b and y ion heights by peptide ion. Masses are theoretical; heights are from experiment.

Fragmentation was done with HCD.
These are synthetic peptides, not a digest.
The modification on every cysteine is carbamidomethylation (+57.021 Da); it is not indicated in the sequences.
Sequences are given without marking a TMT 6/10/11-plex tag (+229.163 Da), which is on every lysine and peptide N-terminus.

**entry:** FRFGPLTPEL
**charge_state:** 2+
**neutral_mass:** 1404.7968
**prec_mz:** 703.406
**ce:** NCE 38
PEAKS
132.102 3 = y(1)
261.145 12 = y(2)
358.197 100 = y(3)
377.239 6 = b(1)
417.745 17 = b(5) 2+
459.245 13 = y(4)
474.287 30 = b(6) 2+
524.811 54 = b(7) 2+
533.340 10 = b(2)
573.337 13 = b(8) 2+
637.858 48 = b(9) 2+
669.382 1 = y(6)
680.408 5 = b(3)
737.430 8 = b(4)
834.482 4 = b(5)
873.472 1 = y(8)
947.566 16 = b(6)
1029.573 3 = y(9)
1048.614 28 = b(7)
1274.709 2 = b(9)
END

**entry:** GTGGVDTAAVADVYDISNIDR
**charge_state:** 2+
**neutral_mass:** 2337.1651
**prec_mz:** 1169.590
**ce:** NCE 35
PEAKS
175.119 55 = y(1)
287.192 12 = b(1)
290.146 4 = y(2)
388.239 10 = b(2)
403.230 4 = y(3)
445.261 10 = b(3)
502.282 19 = b(4)
517.273 4 = y(4)
601.351 17 = b(5)
604.305 12 = y(5)
716.378 77 = b(6)
717.389 100 = y(6)
817.425 18 = b(7)
832.416 8 = y(7)
888.462 27 = b(8)
959.500 41 = b(9)
995.479 10 = y(8)
1058.568 26 = b(10)
1094.548 65 = y(9)
1129.605 15 = b(11)
1209.575 10 = y(10)
1244.632 39 = b(12)
1280.612 23 = y(11)
1343.700 11 = b(13)
1379.680 13 = y(12)
1450.717 17 = y(13)
1506.764 5 = b(14)
1521.754 10 = y(14)
1621.791 28 = b(15)
1622.802 52 = y(15)
1734.875 4 = b(16)
1737.829 11 = y(16)
1950.940 5 = y(19)
END

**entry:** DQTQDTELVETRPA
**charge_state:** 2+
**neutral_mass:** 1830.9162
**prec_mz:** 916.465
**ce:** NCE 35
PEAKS
187.108 47 = y(2)
343.209 9 = y(3)
345.197 100 = b(1)
444.257 100 = y(4)
473.256 43 = b(2)
573.299 15 = y(5)
574.303 37 = b(3)
672.367 16 = y(6)
702.362 21 = b(4)
785.452 31 = y(7)
817.389 96 = b(5)
823.415 31 = b(12) 2+
918.437 21 = b(6)
1015.542 86 = y(9)
1047.479 63 = b(7)
1130.569 24 = y(10)
1160.563 33 = b(8)
1258.627 13 = y(11)
1259.632 37 = b(9)
1359.675 14 = y(12)
1388.674 17 = b(10)
1487.734 21 = y(13)
1489.722 12 = b(11)
END

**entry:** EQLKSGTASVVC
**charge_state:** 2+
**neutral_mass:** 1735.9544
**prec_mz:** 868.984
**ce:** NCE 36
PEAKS
179.048 22 = y(1)
278.117 10 = y(2)
359.213 9 = b(1)
487.271 6 = b(2)
551.337 4 = b(6) 2+
600.355 4 = b(3)
601.861 16 = b(7) 2+
637.379 27 = b(8) 2+
680.895 100 = b(9) 2+
730.430 46 = b(10) 2+
779.964 25 = b(11) 2+
957.613 2 = b(4)
1101.667 1 = b(6)
1137.614 1 = y(9)
1202.714 1 = b(7)
1273.752 1 = b(8)
1360.784 2 = b(9)
END